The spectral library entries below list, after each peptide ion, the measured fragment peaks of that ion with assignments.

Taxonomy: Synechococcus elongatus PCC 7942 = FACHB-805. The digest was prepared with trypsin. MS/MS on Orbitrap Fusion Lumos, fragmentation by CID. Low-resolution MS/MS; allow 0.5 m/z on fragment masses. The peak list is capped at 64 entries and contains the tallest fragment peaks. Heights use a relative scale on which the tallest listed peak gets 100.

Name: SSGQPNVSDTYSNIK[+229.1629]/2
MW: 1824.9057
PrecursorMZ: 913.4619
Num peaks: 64
376.34 15 y1
377.33 3 y1+i
489.47 4 y2
513.28 3
571.36 3 b6
603.45 8 y3
634.52 3
635.40 4
636.36 2
652.34 3 b7-H2O
653.38 9 b7-NH3
670.40 13 b7
671.41 3 b7+i
690.52 17 y4
691.53 5 y4+i
725.35 15
726.09 4
734.12 100 y11²⁺
735.08 9
740.54 3
757.40 3 b8
767.57 3
789.15 2
798.34 3
813.57 3
826.62 9 y13²⁺
853.60 13 y5
854.70 5 y5+i
855.75 2
859.70 8
869.67 5
872.47 4 b9
877.58 3
878.45 3
881.81 5
882.64 3
884.35 4
885.57 8
886.65 3
891.14 3
894.40 4
895.43 17
896.34 15
897.33 5
903.77 8
904.69 7
954.65 11 y6
955.59 5
1069.56 14 y7
1070.65 6 y7+i
1091.65 3
1136.60 4 b11
1138.73 3 y8-H2O
1156.68 39 y8
1157.66 25 y8+i
1158.68 5
1255.81 6 y9
1256.71 3 y9+i
1433.75 4 b14-NH3
1450.80 5 b14
1451.81 2 b14+i
1466.83 18 y11
1467.84 13 y11+i
1468.81 3
Confidence: 99%

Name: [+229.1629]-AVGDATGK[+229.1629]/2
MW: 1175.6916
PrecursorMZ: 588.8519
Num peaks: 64
230.19 20
273.26 5 a1
301.21 10 b1
330.25 4
331.34 6
343.27 4
344.30 5
358.26 10 y1-H2O
359.35 3
376.32 14 y1
400.39 7 b2
430.31 3
433.39 8 y2
447.36 5
457.41 10 b3
459.35 13
473.37 4
475.37 4
510.23 3
516.38 3 y3-H2O
517.35 5 y3-NH3
518.38 19
528.38 7
534.41 5 y3
543.37 4
544.40 6 a4
545.40 13
546.37 100
556.23 3
556.85 3
557.73 5
558.44 5
560.41 16
561.42 9
565.94 4
567.09 5
570.41 6
571.42 18
572.36 41 b4
573.46 6 b4+i
579.19 11
579.99 13 prec-H2O²⁺
605.43 28 y4
606.43 5 y4+i
643.40 3 b5
657.42 3
718.53 6
720.49 3 y5
728.56 4
777.46 11 y6
778.57 4 y6+i
817.57 10
818.54 5
819.61 3
876.56 11 y7
877.54 3 y7+i
945.67 3
947.66 5
1017.62 8
1018.63 10
1019.64 20
1020.64 20
1021.63 12
1022.75 5
Confidence: 99%